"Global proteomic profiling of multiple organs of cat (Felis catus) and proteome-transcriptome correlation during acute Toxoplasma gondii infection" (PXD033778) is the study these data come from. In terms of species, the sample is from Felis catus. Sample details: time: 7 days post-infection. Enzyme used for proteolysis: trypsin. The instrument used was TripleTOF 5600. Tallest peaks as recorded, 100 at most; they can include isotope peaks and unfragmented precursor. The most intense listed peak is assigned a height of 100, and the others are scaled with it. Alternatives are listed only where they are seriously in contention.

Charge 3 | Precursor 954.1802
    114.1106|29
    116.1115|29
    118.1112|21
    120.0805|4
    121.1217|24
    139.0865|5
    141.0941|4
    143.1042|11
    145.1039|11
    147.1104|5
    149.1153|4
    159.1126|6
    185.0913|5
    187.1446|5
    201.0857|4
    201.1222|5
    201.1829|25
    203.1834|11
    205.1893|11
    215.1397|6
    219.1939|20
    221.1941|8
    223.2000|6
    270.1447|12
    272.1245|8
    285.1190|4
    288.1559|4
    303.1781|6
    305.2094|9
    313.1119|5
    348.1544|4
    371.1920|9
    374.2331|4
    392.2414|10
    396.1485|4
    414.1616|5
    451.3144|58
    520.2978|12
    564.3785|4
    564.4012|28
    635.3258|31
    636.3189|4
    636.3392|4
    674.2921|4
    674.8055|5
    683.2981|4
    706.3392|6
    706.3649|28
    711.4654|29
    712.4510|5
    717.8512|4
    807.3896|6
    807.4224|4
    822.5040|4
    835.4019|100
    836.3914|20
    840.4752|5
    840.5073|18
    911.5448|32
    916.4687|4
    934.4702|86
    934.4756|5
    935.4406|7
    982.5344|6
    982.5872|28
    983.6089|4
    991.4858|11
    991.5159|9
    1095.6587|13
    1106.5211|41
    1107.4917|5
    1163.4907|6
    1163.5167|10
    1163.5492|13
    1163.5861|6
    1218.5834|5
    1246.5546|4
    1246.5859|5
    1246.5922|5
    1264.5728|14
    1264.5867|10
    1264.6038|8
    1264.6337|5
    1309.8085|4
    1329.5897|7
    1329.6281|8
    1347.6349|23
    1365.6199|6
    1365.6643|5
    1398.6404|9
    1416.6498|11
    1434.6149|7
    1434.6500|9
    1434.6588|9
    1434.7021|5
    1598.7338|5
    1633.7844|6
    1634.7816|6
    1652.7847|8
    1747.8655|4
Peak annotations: 451.3144 [y1]; 564.4012 [y2]; 711.4654 [y3]; 840.5073 [y4]; 911.5448 [y5]; 982.5872 [y6]; 1095.6587 [y7]; 1309.8085 [y9]; 392.2414 [b1]; 520.2978 [b2]; 635.3258 [b3]; 706.3649 [b4]; 835.4019 [b5]; 934.4756 [b6]; 991.4858 [b7]; 1106.5211 [b8]; 1163.5492 [b9]; 1264.6038 [b10]; 1365.6199 [b11]; 1652.7847 [b14]; 822.5040 [y4-H2O]; 916.4687 [b6-H2O]; 1246.5859 [b10-H2O]; 1347.6349 [b11-H2O]; 1434.6588 [b12-H2O]; 1747.8655 [b15-H2O]; 187.1446 [internal TL-CO]; 201.0857 [internal AE]; 201.1222 [internal VT]; 215.1397 [internal TL]; 270.1447 [internal TSV-H2O]; 272.1245 [internal VGD]; 288.1559 [internal TSV]; 348.1544 [internal AEF]; 305.2094 [cleaved tag]; 114.1106 [reporter ion]; 116.1115 [reporter ion]; 118.1112 [reporter ion]; 121.1217 [reporter ion]
Peptide candidates:
- [iTRAQ8plex]-SQDAEVGDGTTSVTLLAAEFLK[iTRAQ8plex] (prob. 0.99)
Chemical formula: C111[13C]14H206N30[15N]2O43 | Calculated monoisotopic mass: 2859.5327 Da | Error: -4.9 ppm | Bonds covered: 20 of 21 | Species: Felis catus | Observed mass: 2859.519 Da